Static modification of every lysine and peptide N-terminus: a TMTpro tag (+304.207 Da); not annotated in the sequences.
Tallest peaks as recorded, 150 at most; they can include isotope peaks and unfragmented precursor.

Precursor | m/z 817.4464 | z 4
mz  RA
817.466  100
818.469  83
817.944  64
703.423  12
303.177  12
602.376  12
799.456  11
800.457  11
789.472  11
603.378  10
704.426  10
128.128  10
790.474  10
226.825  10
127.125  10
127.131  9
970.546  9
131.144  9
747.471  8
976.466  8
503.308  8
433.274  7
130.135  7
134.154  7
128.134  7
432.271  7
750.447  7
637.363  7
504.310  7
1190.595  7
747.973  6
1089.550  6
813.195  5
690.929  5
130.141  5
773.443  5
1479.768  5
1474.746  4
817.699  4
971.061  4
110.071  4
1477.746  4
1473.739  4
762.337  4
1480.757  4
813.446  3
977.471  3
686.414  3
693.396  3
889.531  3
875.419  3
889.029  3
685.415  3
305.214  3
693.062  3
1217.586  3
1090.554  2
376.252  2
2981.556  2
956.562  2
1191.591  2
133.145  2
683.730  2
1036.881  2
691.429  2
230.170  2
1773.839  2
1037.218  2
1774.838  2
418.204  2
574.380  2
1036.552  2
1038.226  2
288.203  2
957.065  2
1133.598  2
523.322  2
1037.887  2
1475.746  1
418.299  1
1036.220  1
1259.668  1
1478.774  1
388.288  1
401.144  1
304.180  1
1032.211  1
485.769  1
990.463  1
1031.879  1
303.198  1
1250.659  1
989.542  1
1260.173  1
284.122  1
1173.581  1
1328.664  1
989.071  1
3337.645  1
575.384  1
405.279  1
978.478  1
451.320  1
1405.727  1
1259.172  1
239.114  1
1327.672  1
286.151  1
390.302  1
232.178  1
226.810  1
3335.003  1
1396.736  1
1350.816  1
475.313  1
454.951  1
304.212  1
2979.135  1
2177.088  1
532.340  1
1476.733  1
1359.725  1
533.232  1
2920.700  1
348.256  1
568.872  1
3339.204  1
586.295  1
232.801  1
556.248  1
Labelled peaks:
y2 +QR	303.18
y3 +D	418.20
y4 +D	533.23
y6 +TQ	762.34
y7 +L	875.42
y8 +T	976.47
y9 +L	1089.55
y10 +T	1190.60
y15	1773.84
y19^2+	1259.17
b1 +A	376.25
b2 +F	523.32
b3 +N	637.36
b4 +L	750.45
b7^2+ +PTK	690.93
b8^2+ +L	747.47
b11^2+ +PEG	889.03
b13^3+ +YH	693.06
y2-17	286.15
y10-17	1173.58
y19-17^2+	1250.66
a1	348.26
precursor-17^4+	813.20
internal PEG	284.12
immonium H	110.07
cleaved tag	305.21
reporter ion	127.13
reporter ion	127.13
reporter ion	128.13
reporter ion	128.13
reporter ion	130.14
reporter ion	130.14
reporter ion	131.14
reporter ion	133.15
reporter ion	134.15
y2 M+1	304.18
b7^2+ M+1	691.43
b13^3+ M+1	693.40
b8^2+ M+1	747.97
precursor-17^4+ M+1	813.45
b11^2+ M+1	889.53
y8 M+1	977.47
y8 M+2	978.48
y9 M+1	1090.55
y10 M+1	1191.59
y19^2+ M+1	1259.67
y19^2+ M+2	1260.17
y15 M+1	1774.84
Hits:
  AFNLPTKLPEGYHTLTLTQDDQR [confident, 99%]
Monoisotopic mass: 3265.7592 Da; Mass error: -0.8 ppm; Bond coverage: 15 of 22; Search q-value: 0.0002; Stretches of unproven order: P5-K7, P9-G11, Y12-H13, T18-Q19, Q22-R23

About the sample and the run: Proteins were cut into peptides with trypsin. Analysis was carried out on Orbitrap Fusion Lumos.